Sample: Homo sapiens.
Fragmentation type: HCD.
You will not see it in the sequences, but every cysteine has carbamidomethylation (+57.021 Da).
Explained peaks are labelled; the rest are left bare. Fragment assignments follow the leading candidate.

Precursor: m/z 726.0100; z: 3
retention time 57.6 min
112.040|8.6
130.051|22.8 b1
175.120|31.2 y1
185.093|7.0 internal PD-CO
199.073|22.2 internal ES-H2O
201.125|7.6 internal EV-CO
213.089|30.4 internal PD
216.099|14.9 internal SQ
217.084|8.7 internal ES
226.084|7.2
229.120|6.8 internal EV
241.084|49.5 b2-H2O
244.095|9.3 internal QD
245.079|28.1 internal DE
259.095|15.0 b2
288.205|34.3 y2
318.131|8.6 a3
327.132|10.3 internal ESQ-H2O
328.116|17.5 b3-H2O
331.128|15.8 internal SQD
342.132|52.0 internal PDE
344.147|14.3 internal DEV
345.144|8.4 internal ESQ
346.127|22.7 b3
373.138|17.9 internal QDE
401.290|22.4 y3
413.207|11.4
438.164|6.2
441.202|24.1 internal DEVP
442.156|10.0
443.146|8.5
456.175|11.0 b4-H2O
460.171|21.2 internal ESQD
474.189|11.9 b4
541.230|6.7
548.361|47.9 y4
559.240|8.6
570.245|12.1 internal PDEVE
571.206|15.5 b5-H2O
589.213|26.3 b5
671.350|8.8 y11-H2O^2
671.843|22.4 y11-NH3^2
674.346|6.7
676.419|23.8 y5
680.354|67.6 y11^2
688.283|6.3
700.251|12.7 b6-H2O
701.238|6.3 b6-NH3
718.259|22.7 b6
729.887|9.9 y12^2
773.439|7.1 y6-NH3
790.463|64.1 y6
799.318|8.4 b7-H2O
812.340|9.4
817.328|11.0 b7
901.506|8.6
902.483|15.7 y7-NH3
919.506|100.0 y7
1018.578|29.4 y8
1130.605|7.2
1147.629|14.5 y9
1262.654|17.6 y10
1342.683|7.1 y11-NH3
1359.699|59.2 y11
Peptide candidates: {"[Acetyl]-SESQDEVPDEVENQFILR": "99%"}
Modifications: acetylation on the N-terminus
Chemical formula: C92H142N24O37
Calculated mass: 2174.9968 Da
Error: +5.2 ppm
Protein's organism: Homo sapiens
Measured neutral mass: 2175.008 Da